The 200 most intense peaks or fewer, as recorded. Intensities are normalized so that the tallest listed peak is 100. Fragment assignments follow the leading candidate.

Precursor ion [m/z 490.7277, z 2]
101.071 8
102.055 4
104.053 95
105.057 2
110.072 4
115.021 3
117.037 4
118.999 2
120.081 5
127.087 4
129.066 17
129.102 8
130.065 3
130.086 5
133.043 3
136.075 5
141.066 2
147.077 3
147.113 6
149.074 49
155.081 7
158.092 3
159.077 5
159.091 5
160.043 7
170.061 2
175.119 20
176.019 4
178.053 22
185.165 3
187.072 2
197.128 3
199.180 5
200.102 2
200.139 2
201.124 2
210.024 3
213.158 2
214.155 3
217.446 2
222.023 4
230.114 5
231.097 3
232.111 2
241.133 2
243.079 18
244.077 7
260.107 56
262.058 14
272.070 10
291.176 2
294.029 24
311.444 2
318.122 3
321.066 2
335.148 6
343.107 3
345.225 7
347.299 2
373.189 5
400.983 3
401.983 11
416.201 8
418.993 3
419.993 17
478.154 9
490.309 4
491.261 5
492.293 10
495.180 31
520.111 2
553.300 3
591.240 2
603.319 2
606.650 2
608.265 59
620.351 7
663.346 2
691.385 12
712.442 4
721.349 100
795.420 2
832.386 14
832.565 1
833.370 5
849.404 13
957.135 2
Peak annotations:
- 175.119: y(1) +R
- 335.148: y(2) +C[Carbamidomethyl]
- 495.180: y(3) +C[Carbamidomethyl]
- 608.265: y(4) +I
- 721.349: y(5) +I
- 849.404: y(6) +Q
- 260.107: b(2) +MQ
- 373.189: b(3) +I
- 158.092: y(1)-NH3
- 318.122: y(2)-NH3
- 478.154: y(3)-NH3
- 591.240: y(4)-NH3
- 832.386: y(6)-NH3
- 243.079: b(2)-NH3
- 232.111: a(2)
- 101.071: imm Q
- 104.053: imm M
- 133.043: imm C(cam)
- 105.057: imm M isotope
Call: MQIIC[Carbamidomethyl]C[Carbamidomethyl]R (99%)
Modified residues: carbamidomethylation on C5 and carbamidomethylation on C6; Elemental formula: C38H69N13O11S3; Calculated monoisotopic mass: 979.4402 Da; Precursor mass error: +0.7 ppm; Matched intensity: 53%; Precursor neutral mass: 979.441 Da; Residues whose order the peaks leave open: none

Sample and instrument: Proteins were proteolysed with trypsin. Spectrometer: Orbitrap Fusion. Multiply charged fragments may be listed at their singly charged m/z, since the data were charge-deconvoluted.